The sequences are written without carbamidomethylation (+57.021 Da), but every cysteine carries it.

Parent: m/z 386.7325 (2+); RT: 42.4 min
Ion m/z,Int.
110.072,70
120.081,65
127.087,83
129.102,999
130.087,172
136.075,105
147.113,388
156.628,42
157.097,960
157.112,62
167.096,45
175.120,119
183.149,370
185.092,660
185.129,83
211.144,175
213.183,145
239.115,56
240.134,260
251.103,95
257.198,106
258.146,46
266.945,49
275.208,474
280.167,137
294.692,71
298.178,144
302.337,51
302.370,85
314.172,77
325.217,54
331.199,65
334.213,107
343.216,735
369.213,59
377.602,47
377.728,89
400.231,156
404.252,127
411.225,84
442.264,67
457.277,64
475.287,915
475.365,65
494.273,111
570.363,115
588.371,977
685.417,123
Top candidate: SPLAEKK
Estimated confidence: 0.99
Calculated monoisotopic mass: 771.4491 Da | Error: +1.8 ppm | Share of listed intensity explained: 83% | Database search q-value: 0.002 | Protein: Mitochondrial distribution and morphology protein 38 (MDM38, Q08179) | Residues: 372-378 | Species: Saccharomyces cerevisiae | Residues the ladder does not order: none
Fragment ions: 147.113 y(1), 275.208 y(2), 404.252 y(3), 475.287 y(4), 588.371 y(5), 294.692 y(5)(2+), 343.216 y(6)(2+), 185.092 b(2), 298.178 b(3), 369.213 b(4), 129.102 y(1)-H2O, 130.087 y(1)-NH3, 257.198 y(2)-H2O, 457.277 y(4)-H2O, 570.363 y(5)-H2O, 334.213 y(6)-H2O(2+), 280.167 b(3)-H2O, 157.097 a(2), 377.728 parent-H2O(2+), 183.149 int(PL-CO), 185.129 int(LA), 211.144 int(PL), 240.134 int(EK-H2O), 258.146 int(EK), 314.172 int(LAE), 411.225 int(PLAE), 442.264 int(LAEK)

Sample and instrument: The sample comes from Saccharomyces cerevisiae. Sample details: material: isolated mitochondria; extract: digitonin-solubilised protein complexes, blue native gel slice; fraction: gel slice 113. The peptides come from proteins digested with trypsin. MS used: Orbitrap Exploris 480.